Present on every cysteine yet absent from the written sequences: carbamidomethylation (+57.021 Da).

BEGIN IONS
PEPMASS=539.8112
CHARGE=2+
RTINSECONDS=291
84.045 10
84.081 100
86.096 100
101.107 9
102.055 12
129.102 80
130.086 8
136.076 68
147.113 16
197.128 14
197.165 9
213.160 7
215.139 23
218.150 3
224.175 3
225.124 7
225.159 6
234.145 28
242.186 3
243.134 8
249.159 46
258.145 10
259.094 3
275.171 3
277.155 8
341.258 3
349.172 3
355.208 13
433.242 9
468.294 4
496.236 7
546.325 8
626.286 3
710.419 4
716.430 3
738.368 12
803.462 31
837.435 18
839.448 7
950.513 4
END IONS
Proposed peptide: KLVIEFDSK
Confidence in the match: 0.99
Mods: none | Calculated monoisotopic mass: 1077.6070 Da | Precursor neutral mass: 1077.608 Da | Residues whose order the peaks leave open: I4-E5
Matched peaks: y1 = 147.11, y2 = 234.15, y3 = 349.17, y4 = 496.24, y6 = 738.37, y7 = 837.44, y8 = 950.51, b2 = 242.19, b3 = 341.26, y1-H2O = 129.10, y1-NH3 = 130.09, b2-H2O = 224.18, b2-NH3 = 225.16, a1 = 101.11, immonium E-H2O = 84.05, immonium K-NH3 = 84.08, immonium L/I = 86.10, immonium E = 102.06

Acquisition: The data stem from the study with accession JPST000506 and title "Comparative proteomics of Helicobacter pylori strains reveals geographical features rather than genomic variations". Experimental condition: organism: Helicobacter pylori. The digesting enzyme was trypsin.